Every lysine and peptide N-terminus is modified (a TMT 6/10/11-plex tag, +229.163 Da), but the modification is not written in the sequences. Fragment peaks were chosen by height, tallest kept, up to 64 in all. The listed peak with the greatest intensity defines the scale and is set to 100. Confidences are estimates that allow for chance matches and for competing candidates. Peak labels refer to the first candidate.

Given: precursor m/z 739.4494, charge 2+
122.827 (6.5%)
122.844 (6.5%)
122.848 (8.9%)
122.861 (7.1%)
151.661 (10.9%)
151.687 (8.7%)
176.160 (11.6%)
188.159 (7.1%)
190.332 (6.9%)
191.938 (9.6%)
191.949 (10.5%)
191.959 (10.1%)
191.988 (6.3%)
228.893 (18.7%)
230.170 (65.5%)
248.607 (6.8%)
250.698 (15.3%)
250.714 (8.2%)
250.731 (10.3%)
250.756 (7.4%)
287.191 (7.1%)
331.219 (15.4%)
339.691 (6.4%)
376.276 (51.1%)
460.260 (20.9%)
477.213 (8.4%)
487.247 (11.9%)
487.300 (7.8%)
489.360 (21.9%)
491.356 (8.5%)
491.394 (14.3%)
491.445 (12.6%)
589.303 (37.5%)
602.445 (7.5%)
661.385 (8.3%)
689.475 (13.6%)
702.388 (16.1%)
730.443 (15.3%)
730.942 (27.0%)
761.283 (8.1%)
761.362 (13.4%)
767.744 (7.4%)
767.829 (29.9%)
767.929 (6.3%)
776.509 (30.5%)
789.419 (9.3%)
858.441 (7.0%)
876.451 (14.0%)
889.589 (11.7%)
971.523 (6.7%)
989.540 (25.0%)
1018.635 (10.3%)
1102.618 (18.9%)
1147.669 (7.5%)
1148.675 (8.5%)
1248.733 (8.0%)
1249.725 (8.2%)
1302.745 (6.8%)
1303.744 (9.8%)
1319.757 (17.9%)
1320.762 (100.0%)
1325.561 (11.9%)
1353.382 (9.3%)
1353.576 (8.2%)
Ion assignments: 376.28 [y1 +K] | 489.36 [y2 +I] | 602.45 [y3 +L] | 689.48 [y4 +S] | 776.51 [y5 +S] | 889.59 [y6 +I] | 1018.64 [y7 +E] | 1147.67 [y8 +E] | 331.22 [b1 +T] | 460.26 [b2 +E] | 589.30 [b3 +E] | 702.39 [b4 +I] | 789.42 [b5 +S] | 876.45 [b6 +S] | 989.54 [b7 +L] | 1102.62 [b8 +I] | 858.44 [b6-H2O] | 971.52 [b7-H2O] | 730.44 [p-H2O 2+] | 230.17 [whole tag] | 730.94 [p-H2O 2+ isotope] | 1148.68 [y8 isotope]
Sequence: TEEISSLIK
Reliability: almost certain
Other possibilities: n/a
Modifications: only the fixed ones; Molecular formula: C60[13C]8H118N12[15N]2O21; Precursor mass error: +2.5 ppm; Share of listed intensity explained: 46%; From protein: ATP synthase subunit alpha (atpA, A0AAP8J1P8); Location: 5-13; Measured neutral mass: 1476.884 Da; Stretches of unproven order: none

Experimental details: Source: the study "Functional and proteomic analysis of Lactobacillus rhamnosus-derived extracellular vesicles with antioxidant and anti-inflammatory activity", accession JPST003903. The biological material was derived from Lacticaseibacillus rhamnosus. Sample conditions: strain: BS-Pro-8 (KCTC 15876BP); material: bacterial vesicles (extracellular vesicles and cell-derived vesicles, pooled); method: TMT 6-plex, nano-LC C18, Orbitrap Exploris 480; tmt channels: extracellular vesicles and cell-derived vesicles. Proteins were cut into peptides with trypsin. How were the ions fragmented? By HCD.